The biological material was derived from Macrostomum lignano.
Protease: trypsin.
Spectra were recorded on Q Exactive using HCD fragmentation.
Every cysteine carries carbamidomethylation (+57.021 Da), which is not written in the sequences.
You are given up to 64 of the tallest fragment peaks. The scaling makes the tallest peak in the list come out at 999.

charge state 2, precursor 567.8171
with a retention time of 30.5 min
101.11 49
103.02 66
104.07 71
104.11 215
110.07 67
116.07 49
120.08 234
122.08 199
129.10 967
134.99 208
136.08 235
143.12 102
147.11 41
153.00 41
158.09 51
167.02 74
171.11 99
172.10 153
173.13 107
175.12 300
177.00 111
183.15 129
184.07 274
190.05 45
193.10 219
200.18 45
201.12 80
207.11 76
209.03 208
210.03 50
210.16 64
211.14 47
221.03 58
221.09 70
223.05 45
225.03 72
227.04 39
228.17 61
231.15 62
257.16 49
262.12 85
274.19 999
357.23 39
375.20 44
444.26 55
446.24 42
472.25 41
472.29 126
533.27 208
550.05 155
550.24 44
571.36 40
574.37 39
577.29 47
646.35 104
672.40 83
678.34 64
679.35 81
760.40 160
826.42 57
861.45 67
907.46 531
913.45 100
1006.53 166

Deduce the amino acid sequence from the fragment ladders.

The neutral mass of the precursor (m/z 567.8171, 2+) is 1133.620 Da.

y series, read from the C-terminus, starting from water plus a proton (19.018):
y1 175.12: +156.10 = R
y2 274.19: +99.07 = V
y4 446.24: +172.05 = a gap, perhaps D + G
y5 533.27: +87.03 = S
y6 646.35: +113.08 = L/I
y7 760.40: +114.05 = N
y8 907.46: +147.06 = F
y9 1006.53: +99.07 = V
From the final y ion to the whole peptide (MH+): 128.10 = K

b series, read from the N-terminus, starting from a proton (1.007):
b2 228.17: +227.16 = a gap, perhaps K + V
b 861.45: +633.28 = a gap, left open
Remaining mass between the last b ion and MH+ - H2O: 255.17 = a gap, perhaps R + V

That gives KVFNLS<172.05>VR; these steps do not settle the rest. L stands for leucine or isoleucine, which have the same mass.

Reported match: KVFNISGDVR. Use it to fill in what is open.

172.05 Da is GD, whose residues add up to 172.048.
Whole peptide: calculated 1133.619 Da, measured 1133.620.

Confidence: firm, 99%
Marked peaks:
* 101.11 = a(1)
* 120.08 = Imm-F
* 158.09 = y(1)-17
* 175.12 = y(1)
* 200.18 = a(2)
* 210.16 = b(2)-18
* 211.14 = b(2)-17
* 228.17 = b(2)
* 257.16 = y(2)-17
* 274.19 = y(2)
* 357.23 = b(3)-18
* 375.20 = internal-FNI
* 446.24 = y(4)
* 472.25 = b(4)-17
* 533.27 = y(5)
* 646.35 = y(6)
* 760.40 = y(7)
* 861.45 = b(8)
* 907.46 = y(8)
* 1006.53 = y(9)